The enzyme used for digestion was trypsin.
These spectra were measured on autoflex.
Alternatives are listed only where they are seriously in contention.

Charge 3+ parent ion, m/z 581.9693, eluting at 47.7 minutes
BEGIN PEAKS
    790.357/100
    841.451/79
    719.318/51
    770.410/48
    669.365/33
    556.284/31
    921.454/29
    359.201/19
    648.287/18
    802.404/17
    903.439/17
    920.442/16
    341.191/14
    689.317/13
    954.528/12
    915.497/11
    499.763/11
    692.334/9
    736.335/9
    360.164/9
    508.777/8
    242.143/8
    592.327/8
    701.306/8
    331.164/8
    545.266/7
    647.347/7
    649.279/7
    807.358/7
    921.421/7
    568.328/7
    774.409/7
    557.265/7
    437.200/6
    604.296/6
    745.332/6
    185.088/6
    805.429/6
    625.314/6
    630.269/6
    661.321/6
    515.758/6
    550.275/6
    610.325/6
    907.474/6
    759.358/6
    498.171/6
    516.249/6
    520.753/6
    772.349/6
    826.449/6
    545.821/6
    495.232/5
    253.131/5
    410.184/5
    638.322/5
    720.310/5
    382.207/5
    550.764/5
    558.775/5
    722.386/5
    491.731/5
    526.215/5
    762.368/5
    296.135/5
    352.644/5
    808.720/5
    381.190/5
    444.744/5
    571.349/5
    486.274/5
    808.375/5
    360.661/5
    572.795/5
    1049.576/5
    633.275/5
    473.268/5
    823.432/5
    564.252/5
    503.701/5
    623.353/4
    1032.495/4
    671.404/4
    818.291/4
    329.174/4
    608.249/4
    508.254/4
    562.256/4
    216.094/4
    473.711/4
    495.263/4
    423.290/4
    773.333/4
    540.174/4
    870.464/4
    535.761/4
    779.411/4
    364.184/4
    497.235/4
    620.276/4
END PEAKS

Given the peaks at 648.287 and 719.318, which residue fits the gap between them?
The observed gap, 71.031, agrees with the residue mass of alanine (A), 71.037.

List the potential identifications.
#1 KC[+57.0215]MLDAALATLNTHGK 99%

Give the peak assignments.
341.19 y3, 556.28 y5, 669.37 y6, 770.41 y7, 841.45 y8, 954.53 y9, 648.29 b5, 719.32 b6, 360.16 b6++, 790.36 b7, 903.44 b8, 823.43 y8-H2O, 630.27 b5-H2O, 701.31 b6-H2O, 772.35 b7-H2O, 773.33 b7-NH3, 762.37 b14-NH3++, 296.14 int(THG)

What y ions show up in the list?
y3, y5, y6, y7, y8 and y9.